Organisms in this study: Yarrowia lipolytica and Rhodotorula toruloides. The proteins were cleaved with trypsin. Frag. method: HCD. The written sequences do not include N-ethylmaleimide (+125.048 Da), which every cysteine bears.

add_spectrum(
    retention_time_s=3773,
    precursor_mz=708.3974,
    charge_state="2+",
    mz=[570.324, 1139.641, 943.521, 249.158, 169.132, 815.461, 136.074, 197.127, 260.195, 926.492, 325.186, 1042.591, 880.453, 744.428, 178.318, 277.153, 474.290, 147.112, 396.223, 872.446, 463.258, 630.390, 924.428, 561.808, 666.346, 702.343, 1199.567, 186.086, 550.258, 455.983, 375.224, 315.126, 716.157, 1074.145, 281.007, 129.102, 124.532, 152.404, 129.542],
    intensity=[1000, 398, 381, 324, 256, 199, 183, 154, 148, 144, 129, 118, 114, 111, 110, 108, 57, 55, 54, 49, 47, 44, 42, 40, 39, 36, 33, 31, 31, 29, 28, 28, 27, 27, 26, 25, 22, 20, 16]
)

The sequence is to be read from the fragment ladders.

The neutral mass calculated from the precursor m/z 708.3974 and charge 2+ is 1414.780 Da.

The y series is read from the C-terminus and starts from water plus a proton (19.018):
y1 147.112: +128.094 = K
y2 260.195: +113.083 = L/I
y3 375.224: +115.029 = D
y4 474.290: +99.066 = V
y(n) 630.390: +156.100 = a gap that could be R, or G + V
y(n) 744.428: +114.038 = N
y(n) 815.461: +71.033 = A
y(n) 943.521: +128.060 = Q
y(n) 1042.591: +99.070 = V
y(n) 1139.641: +97.050 = P
What remains between the final y ion and the whole peptide (MH+)? 276.15 = a gap that could be L/I + Y

Sequence with mass gaps: [276.15]PVQAN[156.100]VDLK. L stands for leucine or isoleucine, which have the same mass.

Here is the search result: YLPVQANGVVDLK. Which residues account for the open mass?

276.15: YL, 276.147 by calculation
156.100: GV, 156.090 by calculation
The peptide's calculated mass is 1414.782 Da.

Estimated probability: 0.99
Fragment annotation: y1 147.112, y2 260.195, y3 375.224, y4 474.290, y6 630.390, y7 744.428, y8 815.461, y9 943.521, y10 1042.591, y11 1139.641, y11^2 570.324, b2 277.153, y1-H2O 129.102, y9-NH3 926.492, y9-H2O^2 463.258, y11-NH3^2 561.808, a2 249.158, internal PV-CO 169.132, internal AN 186.086, internal PV 197.127, internal PVQ 325.186, internal PVQA 396.223, Imm-Y 136.074